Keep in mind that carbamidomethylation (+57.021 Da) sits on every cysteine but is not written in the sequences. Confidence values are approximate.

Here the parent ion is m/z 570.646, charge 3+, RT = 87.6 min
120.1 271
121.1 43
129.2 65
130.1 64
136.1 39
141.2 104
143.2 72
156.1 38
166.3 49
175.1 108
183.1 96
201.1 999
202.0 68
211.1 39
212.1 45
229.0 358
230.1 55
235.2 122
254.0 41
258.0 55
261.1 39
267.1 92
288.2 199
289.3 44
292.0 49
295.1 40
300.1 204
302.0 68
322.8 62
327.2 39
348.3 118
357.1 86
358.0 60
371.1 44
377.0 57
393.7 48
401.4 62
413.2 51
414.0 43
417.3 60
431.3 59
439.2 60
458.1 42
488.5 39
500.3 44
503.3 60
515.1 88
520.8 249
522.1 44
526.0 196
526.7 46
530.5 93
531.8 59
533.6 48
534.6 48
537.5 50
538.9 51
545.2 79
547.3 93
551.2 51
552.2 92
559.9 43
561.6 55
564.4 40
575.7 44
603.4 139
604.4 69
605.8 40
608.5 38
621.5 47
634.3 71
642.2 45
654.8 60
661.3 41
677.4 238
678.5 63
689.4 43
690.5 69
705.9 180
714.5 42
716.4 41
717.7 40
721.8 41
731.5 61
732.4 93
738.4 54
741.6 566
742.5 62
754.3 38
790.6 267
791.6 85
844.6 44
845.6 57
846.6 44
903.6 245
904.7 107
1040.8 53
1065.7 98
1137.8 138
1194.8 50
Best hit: DLAASDPHLLFLEIR 99%
Chemical formula: C78H124N20O23
Calculated monoisotopic mass: 1708.9148 Da
Residues the ladder does not order: D1-L2, S5-D6
Ions assigned: F immonium 120.1; y1 175.1; a2 201.1; b2 229.0; y2 288.2; b3 300.1; b4 371.1; y3 417.3; y8++ 520.8; y4 530.5; y5 677.4; y5 isotope 678.5; y12++ 705.9; y13-H2O++ 732.4; y13++ 741.6; y6 790.6; y6 isotope 791.6; y7 903.6; y7 isotope 904.7; y8 1040.8; y9 1137.8

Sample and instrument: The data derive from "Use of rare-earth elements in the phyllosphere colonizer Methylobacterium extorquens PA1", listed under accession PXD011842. Sample from Methylorubrum extorquens PA1. Sample conditions: strain: PA1; material: bacterial cells. Proteins were cut into peptides with trypsin. Note that the data were acquired on Orbitrap Fusion with HCD fragmentation. Fragment m/z values are accurate only to about 0.5.